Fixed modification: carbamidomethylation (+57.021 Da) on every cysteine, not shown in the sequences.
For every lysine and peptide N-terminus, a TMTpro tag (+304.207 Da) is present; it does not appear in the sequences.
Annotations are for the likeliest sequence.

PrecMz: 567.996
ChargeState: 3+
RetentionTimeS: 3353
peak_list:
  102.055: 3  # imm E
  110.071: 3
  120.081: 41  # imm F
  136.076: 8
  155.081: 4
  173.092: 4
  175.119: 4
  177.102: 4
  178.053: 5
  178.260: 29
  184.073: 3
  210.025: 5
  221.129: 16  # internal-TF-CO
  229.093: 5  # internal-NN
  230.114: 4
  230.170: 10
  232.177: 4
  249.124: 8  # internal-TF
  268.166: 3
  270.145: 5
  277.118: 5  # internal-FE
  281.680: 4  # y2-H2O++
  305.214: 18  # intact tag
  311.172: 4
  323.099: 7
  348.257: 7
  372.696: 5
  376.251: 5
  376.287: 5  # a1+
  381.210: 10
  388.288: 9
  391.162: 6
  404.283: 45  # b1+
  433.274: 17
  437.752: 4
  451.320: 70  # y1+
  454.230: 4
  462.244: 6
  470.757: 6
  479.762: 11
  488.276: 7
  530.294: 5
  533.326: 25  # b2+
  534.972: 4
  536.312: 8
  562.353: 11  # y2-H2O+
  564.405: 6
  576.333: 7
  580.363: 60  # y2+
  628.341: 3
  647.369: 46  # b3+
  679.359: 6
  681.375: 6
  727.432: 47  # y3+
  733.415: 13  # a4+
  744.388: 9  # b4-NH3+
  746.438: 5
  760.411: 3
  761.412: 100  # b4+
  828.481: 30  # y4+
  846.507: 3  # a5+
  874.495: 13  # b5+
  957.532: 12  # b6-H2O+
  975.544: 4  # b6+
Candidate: VENNLTFEK (0.99)
Elemental formula: C64[13C]14H126N14[15N]4O23
Calculated mass: 1700.9594 Da
Matched intensity: 70%
Backbone bonds with an ion: 8 of 8
Observed mass: 1700.966 Da
Order not shown by the fragments: none

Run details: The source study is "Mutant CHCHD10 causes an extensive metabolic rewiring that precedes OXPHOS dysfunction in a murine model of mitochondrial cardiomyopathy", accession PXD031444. Sample organism: Mus musculus. Peptides were produced with trypsin as the protease. The spectra come from Orbitrap Fusion Lumos, and fragmentation was by HCD.